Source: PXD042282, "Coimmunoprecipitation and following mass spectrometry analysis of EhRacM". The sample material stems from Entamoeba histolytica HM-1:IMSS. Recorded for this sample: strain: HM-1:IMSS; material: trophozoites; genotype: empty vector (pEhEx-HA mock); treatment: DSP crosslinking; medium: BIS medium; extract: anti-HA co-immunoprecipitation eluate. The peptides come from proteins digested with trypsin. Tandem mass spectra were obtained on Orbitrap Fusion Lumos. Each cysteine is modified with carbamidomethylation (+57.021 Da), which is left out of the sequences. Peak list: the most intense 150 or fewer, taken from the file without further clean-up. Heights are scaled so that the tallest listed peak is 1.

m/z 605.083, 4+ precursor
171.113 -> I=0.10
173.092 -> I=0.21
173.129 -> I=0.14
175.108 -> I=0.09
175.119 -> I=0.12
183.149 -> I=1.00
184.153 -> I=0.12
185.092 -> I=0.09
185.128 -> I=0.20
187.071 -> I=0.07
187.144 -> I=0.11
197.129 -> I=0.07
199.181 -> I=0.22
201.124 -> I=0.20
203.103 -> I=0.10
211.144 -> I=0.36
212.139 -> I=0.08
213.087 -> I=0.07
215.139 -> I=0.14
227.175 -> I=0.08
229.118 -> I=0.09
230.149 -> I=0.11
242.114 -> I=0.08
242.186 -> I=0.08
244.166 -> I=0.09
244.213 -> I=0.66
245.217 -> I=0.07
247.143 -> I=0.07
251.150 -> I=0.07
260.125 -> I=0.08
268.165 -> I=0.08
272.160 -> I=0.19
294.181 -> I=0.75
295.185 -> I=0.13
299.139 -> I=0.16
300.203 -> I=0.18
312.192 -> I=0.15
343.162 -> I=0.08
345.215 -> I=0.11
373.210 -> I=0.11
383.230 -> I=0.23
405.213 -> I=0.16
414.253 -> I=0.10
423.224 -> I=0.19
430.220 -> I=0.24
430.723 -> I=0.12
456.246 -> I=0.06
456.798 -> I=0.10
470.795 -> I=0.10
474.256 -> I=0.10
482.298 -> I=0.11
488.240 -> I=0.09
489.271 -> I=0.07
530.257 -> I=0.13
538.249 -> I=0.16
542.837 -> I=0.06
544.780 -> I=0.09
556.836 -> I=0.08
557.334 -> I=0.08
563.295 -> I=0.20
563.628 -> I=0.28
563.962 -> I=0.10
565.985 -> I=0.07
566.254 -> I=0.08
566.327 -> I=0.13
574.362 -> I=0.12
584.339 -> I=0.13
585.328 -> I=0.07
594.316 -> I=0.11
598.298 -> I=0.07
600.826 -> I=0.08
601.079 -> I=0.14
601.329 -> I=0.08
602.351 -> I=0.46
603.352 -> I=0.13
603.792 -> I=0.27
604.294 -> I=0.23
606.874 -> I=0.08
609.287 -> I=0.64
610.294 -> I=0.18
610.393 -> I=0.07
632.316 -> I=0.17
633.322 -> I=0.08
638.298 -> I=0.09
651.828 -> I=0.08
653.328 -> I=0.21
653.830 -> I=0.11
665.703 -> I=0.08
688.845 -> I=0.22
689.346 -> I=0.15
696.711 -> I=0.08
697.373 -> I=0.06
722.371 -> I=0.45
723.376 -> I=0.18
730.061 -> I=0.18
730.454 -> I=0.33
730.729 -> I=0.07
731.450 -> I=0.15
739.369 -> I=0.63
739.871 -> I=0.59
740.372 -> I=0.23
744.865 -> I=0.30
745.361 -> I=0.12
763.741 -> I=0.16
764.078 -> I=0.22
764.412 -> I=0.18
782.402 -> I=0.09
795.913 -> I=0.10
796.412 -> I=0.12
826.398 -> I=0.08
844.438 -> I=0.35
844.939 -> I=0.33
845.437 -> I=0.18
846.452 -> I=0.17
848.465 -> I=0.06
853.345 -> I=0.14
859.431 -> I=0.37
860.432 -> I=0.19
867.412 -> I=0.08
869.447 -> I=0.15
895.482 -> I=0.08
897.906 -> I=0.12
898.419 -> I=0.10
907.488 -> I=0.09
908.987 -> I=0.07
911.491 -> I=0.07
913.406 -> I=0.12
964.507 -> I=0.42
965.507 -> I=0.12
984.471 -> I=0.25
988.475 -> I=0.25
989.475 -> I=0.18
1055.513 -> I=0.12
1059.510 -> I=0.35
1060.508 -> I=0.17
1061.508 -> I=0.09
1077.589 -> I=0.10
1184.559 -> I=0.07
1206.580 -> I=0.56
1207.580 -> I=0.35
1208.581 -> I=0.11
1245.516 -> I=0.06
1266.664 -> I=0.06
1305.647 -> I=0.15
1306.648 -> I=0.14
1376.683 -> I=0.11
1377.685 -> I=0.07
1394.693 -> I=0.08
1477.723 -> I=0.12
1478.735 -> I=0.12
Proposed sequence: KTTTGLKPITAVFAEHIADEFK
Est. probability: 99%
Mods: none
Formula: C111H177N27O33
Theoretical neutral mass: 2416.3002 Da
Share of listed intensity explained: 67%
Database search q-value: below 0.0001
Precursor neutral mass: 2416.303 Da
Order not shown by the fragments: T3-G5, F21-K22
Ion assignments:
  294.18 y2
  423.22 y3
  538.25 y4
  609.29 y5
  722.37 y6
  859.43 y7
  430.22 y7 2+
  988.48 y8
  1059.51 y9
  530.26 y9 2+
  1206.58 y10
  1305.65 y11
  653.33 y11 2+
  1376.68 y12
  688.85 y12 2+
  1477.72 y13
  739.37 y13 2+
  795.91 y14 2+
  844.44 y15 2+
  563.30 y15 3+
  730.06 y20 3+
  763.74 y21 3+
  230.15 b2
  489.27 b5
  602.35 b6
  414.25 b8 2+
  470.80 b9 2+
  556.84 b11 2+
  565.99 b16 3+
  665.70 b19 3+
  405.21 y3-H2O
  212.14 b2-H2O
  584.34 b6-H2O
  585.33 b6-NH3
  600.83 parent-NH3 4+
  171.11 int(GL)
  173.09 int(TA)
  175.11 int(TT-CO)
  183.15 int(PI-CO)
  185.09 int(TT-H2O)
  185.13 int(IA)
  187.07 int(AD)
  187.14 int(IT-CO)
  197.13 int(IT-H2O)
  203.10 int(TT)
  211.14 int(PI)
  215.14 int(IT)
  242.11 int(TTG-H2O)
  242.19 int(LK)
  247.14 int(VF)
  251.15 int(HI)
  260.13 int(TTG)
  272.16 int(TGL)
  312.19 int(PIT)
  373.21 int(TTGL)
  383.23 int(PITA)
  482.30 int(PITAV)
  184.15 int(PI-CO) M+1
  295.19 y2 M+1
  430.72 y7 2+ M+1
  557.33 b11 2+ M+1
  563.63 y15 3+ M+1
  563.96 y15 3+ M+2
  601.08 parent-NH3 4+ M+1
  601.33 parent-NH3 4+ M+2
  603.35 b6 M+1
  610.29 y5 M+1
  653.83 y11 2+ M+1
  689.35 y12 2+ M+1
  723.38 y6 M+1
  739.87 y13 2+ M+1
  740.37 y13 2+ M+2
  764.08 y21 3+ M+1
  764.41 y21 3+ M+2
  796.41 y14 2+ M+1
  844.94 y15 2+ M+1
  845.44 y15 2+ M+2
  860.43 y7 M+1
  989.48 y8 M+1
  1060.51 y9 M+1
  1061.51 y9 M+2
  1207.58 y10 M+1
  1208.58 y10 M+2
  1306.65 y11 M+1
  1377.69 y12 M+1
  1478.74 y13 M+1